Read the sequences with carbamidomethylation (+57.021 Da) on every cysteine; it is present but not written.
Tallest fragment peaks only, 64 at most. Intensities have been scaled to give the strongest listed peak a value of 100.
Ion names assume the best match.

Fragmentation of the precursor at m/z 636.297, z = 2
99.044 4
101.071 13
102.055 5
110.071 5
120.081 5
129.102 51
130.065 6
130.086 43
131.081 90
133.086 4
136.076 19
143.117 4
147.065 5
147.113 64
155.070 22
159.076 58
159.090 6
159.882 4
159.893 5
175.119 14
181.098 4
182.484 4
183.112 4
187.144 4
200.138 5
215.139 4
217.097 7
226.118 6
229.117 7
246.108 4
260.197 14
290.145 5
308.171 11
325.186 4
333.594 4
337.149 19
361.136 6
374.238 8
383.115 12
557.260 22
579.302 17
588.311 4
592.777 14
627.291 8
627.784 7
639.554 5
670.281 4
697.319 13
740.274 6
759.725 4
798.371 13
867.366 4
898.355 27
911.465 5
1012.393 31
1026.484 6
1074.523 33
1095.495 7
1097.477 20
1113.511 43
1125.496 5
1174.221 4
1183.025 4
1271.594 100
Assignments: 129.102 (y_1-H2O), 130.086 (y_1-NH3), 131.081 (a_2), 147.113 (y_1), 159.076 (b_2), 159.090 (Imm-W), 187.144 (int(LT-CO)), 215.139 (int(LT)), 229.117 (int(DL)), 246.108 (b_3), 260.197 (y_2), 361.136 (b_4), 374.238 (y_3), 557.260 (y_9 2+), 592.777 (y_10 2+), 627.291 (p-H2O 2+), 627.784 (p-NH3 2+), 697.319 (y_5), 798.371 (y_6), 898.355 (b_8), 911.465 (y_7), 1012.393 (b_9), 1026.484 (y_8), 1095.495 (y_9-H2O), 1097.477 (a_10), 1113.511 (y_9), 1125.496 (b_10)
Leading candidate: SASDLTWDNLK plus a sodium ion in place of a proton (+21.982 Da), site not determined
Assignment confidence: good, 90%
Runners-up: none
Source protein: Serotransferrin (TF, P02787) | Residues: 454-464 | Taxon: Homo sapiens

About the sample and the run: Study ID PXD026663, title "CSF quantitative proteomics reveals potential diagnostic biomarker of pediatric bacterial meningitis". The material is from Homo sapiens. Sample conditions: material: cerebrospinal fluid. Peptides were produced with trypsin as the protease. The experiment used Q Exactive as its mass spectrometer. Fragment peaks have been charge-reduced to 1+ wherever their charge could be determined.